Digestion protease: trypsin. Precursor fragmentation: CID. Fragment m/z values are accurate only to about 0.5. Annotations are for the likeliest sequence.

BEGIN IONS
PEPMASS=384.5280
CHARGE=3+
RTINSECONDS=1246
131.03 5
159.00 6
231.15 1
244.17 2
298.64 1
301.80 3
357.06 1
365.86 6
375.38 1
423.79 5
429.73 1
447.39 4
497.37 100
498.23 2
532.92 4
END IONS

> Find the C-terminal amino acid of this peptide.
The residue is lysine (K).

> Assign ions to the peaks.
131.03: a2+; 159.00: b2+; 301.80: y5++; 423.79: y7++; 497.37: y8++; 532.92: y9++

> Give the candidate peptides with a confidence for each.
SAFDEDLARK, very strong, 99%

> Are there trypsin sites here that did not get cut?
After R9; 1 in total.

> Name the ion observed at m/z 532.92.
The ion at m/z 532.92 is y9++, corresponding to the last 9 residues (AFDEDLARK), charge 2+.

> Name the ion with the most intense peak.
m/z: 497.37 | Ion: y8++ | Description: the last 8 residues (FDEDLARK), charge 2+

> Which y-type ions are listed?
y5, y7, y8 and y9.